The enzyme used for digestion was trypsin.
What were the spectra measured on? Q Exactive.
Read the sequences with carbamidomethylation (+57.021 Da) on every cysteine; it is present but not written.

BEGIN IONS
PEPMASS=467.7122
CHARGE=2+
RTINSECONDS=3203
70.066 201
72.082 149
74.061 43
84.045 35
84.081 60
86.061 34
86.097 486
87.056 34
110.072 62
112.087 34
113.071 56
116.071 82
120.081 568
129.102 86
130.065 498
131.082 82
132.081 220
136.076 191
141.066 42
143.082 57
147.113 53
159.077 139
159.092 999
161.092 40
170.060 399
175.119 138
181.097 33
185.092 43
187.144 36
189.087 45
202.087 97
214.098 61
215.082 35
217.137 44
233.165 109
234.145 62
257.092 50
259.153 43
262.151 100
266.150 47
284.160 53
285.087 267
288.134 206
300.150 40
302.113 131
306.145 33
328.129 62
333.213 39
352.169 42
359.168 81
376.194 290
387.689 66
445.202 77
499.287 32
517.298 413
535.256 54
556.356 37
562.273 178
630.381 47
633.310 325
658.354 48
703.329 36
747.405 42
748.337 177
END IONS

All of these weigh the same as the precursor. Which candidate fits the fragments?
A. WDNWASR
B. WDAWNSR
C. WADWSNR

The peptide is WDAWNSR (B). A count of matched b and y ions gives 5 for A, 7 for B and 4 for C.

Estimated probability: 0.99
Fragment annotation: imm(N) (87.056), imm(R-NH3) (112.087), imm(W) (159.092), y1 (175.119), y2 (262.151), b2 (302.113), y3-NH3 (359.168), y3 (376.194), y4 (562.273), y5 (633.310), y6 (748.337)